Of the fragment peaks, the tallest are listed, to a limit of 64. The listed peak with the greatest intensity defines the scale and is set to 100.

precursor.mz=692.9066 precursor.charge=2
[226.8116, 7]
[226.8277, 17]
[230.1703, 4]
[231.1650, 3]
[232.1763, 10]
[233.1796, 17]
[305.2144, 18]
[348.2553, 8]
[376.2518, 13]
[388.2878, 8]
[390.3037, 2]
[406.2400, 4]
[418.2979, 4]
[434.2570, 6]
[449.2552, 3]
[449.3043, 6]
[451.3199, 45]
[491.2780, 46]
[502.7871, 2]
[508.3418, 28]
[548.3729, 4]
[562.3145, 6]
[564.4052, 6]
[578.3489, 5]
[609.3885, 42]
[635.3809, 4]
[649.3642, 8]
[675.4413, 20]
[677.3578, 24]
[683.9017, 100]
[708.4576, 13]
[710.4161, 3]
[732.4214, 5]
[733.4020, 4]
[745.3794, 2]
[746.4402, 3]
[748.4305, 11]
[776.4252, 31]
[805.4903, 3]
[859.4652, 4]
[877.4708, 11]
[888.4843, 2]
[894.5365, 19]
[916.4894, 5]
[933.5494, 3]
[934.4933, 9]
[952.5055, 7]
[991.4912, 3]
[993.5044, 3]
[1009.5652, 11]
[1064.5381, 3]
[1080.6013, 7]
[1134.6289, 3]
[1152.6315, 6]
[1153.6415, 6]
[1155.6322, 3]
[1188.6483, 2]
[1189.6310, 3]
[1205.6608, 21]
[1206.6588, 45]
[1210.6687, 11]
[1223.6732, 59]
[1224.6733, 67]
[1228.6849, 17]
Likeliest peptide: [TMTpro]-ADWVTGK[TMTpro], 99%
PTMs: a TMTpro tag on the N-terminus and a TMTpro tag on K7; Calculated monoisotopic mass: 1383.8007 Da; Precursor error: -1.5 ppm; Bond coverage: 6 of 6
Annotation:
451.3199 y1
508.3418 y2
609.3885 y3
708.4576 y4
894.5365 y5
1009.5652 y6
376.2518 b1
491.2780 b2
677.3578 b3
776.4252 b4
877.4708 b5
934.4933 b6
859.4652 b5-18
916.4894 b6-18
348.2553 a1
649.3642 a3
748.4305 a4
683.9017 precursor-18^2
305.2144 tag ion

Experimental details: Digestion was done with trypsin. Run on Orbitrap Fusion Lumos.